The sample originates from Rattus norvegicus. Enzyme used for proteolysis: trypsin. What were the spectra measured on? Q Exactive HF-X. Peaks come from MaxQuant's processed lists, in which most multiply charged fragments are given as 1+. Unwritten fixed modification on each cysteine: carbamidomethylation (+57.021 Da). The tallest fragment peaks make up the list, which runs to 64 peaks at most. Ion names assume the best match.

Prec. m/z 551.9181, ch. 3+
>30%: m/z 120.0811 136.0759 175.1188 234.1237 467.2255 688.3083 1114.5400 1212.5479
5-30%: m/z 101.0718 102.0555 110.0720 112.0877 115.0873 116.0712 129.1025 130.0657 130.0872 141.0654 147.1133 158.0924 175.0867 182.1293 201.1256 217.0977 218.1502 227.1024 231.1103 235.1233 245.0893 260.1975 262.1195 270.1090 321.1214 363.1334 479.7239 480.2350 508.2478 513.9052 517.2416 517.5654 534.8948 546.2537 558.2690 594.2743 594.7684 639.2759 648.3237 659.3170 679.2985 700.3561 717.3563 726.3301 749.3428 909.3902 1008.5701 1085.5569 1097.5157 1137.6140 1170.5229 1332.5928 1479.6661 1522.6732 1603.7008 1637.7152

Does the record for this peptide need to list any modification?
No modification to report.

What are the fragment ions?
175.1188 → y1 +R
467.2255 → y3 +YE
639.2759 → y5 +GD
479.7239 → y7^2 +YR
1114.5400 → y8 +R
513.9052 → y11^3 +FYD
262.1195 → b2 +NF
508.2478 → b7^2
594.2743 → b9^2 +GD
158.0924 → y1-NH3
1097.5157 → y8-NH3
1212.5479 → y9-NH3
688.3083 → y10-NH3^2
1522.6732 → y11-NH3
245.0893 → b2-NH3
1332.5928 → b10-H2O
234.1237 → a2
102.0555 → Imm-E
112.0877 → Imm-R-NH3
120.0811 → Imm-F
136.0759 → Imm-Y

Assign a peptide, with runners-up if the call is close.
NFYDRYRGDYER
Conf.: very strong